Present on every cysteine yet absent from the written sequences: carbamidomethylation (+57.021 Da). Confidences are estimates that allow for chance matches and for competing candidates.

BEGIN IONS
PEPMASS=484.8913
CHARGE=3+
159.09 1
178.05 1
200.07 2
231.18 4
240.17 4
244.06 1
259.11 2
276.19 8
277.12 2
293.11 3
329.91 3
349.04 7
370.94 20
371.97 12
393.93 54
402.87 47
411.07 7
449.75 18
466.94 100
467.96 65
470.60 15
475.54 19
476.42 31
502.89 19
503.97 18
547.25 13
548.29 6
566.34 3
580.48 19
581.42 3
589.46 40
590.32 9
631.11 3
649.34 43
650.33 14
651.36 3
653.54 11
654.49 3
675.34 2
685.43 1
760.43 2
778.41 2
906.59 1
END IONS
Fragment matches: {"y4": 547.25, "y5 +K": 675.34, "y6^2+ +E": 402.87, "y9^2+ +EED": 589.46, "y10^2+ +K": 653.54, "b2 +FK": 276.19, "b5 +EED": 649.34, "b6 +E": 778.41, "y9-H2O^2+": 580.48, "y4 isotope": 548.29, "b5 isotope": 650.33}
Interpretation: FKEEDEKES(+27.99)QR
Posterior probability: 80%
Runners-up: something else [20%]

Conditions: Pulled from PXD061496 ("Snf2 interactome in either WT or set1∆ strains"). Sample from Saccharomyces cerevisiae. Sample details: material: Snf2-GFP affinity purification; extract: GFP nanobody pull-down, in-gel trypsin digest. The sample was digested using trypsin. Instrument of acquisition: Orbitrap Fusion. The fragment scans are low resolution (about ±0.5 m/z).